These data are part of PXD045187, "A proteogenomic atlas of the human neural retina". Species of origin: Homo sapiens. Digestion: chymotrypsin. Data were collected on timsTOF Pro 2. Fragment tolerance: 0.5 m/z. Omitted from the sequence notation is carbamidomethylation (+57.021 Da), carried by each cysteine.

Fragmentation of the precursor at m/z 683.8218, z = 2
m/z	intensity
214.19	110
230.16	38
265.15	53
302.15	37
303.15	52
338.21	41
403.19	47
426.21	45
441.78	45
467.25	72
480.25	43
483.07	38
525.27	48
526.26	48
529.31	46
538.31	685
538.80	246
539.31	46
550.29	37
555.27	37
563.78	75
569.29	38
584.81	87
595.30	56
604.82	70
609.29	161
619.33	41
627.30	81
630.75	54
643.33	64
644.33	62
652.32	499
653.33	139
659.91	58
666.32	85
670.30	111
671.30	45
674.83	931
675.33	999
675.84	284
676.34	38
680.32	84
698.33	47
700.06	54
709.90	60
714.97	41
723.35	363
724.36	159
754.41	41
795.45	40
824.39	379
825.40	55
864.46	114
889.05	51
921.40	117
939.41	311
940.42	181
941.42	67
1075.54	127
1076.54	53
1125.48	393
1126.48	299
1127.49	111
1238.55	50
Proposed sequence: QIWDTAGQERY
Confidence: 98%
PTMs: none | Precursor mass error: -1.7 ppm | Share of listed intensity explained: 49% | Cleavages seen: 9 of 10 | Order not fixed by the main ion series: R10-Y11
Ions assigned: 214.19: a2, 338.21: y2, 467.25: y3, 525.27: b4-H2O, 595.30: y4, 627.30: b5-NH3, 644.33: b5, 652.32: y5, 653.33: y5 M+1, 674.83: prec-H2O^2+, 698.33: b6-NH3, 723.35: y6, 724.36: y6 M+1, 754.41: b7-H2O, 824.39: y7, 825.40: y7 M+1, 921.40: y8-H2O, 939.41: y8, 940.42: y8 M+1, 1125.48: y9, 1126.48: y9 M+1, 1238.55: y10